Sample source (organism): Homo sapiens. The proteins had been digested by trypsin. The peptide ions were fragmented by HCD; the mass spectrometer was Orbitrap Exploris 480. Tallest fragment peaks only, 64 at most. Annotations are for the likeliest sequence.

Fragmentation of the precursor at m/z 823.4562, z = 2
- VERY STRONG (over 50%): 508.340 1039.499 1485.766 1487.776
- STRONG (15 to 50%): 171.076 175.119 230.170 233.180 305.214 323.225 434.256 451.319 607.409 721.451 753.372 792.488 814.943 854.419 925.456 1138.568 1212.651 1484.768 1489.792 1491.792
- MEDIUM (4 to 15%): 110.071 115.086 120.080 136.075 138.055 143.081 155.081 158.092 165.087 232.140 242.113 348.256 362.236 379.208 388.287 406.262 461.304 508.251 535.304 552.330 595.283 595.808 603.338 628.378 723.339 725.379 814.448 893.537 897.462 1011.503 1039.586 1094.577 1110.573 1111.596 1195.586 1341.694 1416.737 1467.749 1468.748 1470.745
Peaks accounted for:
y1 +K(tmtpro)	451.319
y2 +G	508.340
y3 +V	607.409
y4 +N	721.451
y5 +A	792.488
y6 +T	893.537
y7 +W(diox)	1111.596
y8 +T	1212.651
b1 +(tmtpro)-E	434.256
b2 +T	535.304
b3 +W(diox)	753.372
b4 +T	854.419
b5 +A	925.456
b6 +N	1039.499
b7 +V	1138.568
b8 +G	1195.586
y7-17	1094.577
a1	406.262
a3	725.379
a5	897.462
a6	1011.503
a7	1110.573
precursor-18(2+)	814.448
precursor-17(2+)	814.943
cleaved tag	305.214
Assignment: (tmtpro)-ETW(diox)TANVGK(tmtpro) (90%)
Modified residues: a TMTpro tag on the N-terminus, dioxidation on W3 and a TMTpro tag on K9
Chemical formula: C60[13C]14H118N14[15N]4O23
Monoisotopic mass: 1644.8968 Da
Error: +0.6 ppm
Bond coverage: 8 of 8
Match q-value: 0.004
Protein: Prothrombin (F2, P00734)
Species: Homo sapiens